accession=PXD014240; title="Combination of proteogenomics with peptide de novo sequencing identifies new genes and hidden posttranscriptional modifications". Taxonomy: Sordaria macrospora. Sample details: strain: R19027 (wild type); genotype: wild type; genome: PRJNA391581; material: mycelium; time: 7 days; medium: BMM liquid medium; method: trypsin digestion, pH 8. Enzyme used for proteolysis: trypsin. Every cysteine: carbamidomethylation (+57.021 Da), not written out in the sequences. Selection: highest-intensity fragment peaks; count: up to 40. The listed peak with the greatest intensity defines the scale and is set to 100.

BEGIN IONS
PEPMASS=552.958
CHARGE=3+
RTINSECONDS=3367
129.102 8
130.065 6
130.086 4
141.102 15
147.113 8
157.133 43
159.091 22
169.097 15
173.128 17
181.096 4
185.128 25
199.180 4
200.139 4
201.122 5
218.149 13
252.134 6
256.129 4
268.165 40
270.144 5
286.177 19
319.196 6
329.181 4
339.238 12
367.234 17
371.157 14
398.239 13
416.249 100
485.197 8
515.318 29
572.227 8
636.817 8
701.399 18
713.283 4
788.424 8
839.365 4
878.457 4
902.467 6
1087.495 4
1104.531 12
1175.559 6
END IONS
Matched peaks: y4 at 416.249 | a2 at 157.133 | b3-H2O at 268.165 | y5 at 515.318 | b2 at 185.128 | immonium W at 159.091 | b3 at 286.177 | y6 at 701.399 | b4-H2O at 367.234 | PA internal at 169.097 | PA-CO internal at 141.102 | PASD internal at 371.157 | y2 at 218.149 | y4-H2O at 398.239 | y10 at 1104.531 | y1-H2O at 129.102 | y7 at 788.424 | y12 2+ at 636.817 | PASDNS internal at 572.227 | y1 at 147.113 | PASDN internal at 485.197 | y3 at 319.196 | PTA-H2O internal at 252.134 | y11 at 1175.559 | y8 at 902.467 | y2-NH3 at 201.122 | PTA internal at 270.144 | PAS internal at 256.129 | y2-H2O at 200.139 | y10-NH3 at 1087.495 | y1-NH3 at 130.086
Hits:
1) ALTVPASDNSWVPTAK 99%
Modified residues: none
Formula: C74H117N19O24
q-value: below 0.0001
Measured neutral mass: 1655.852 Da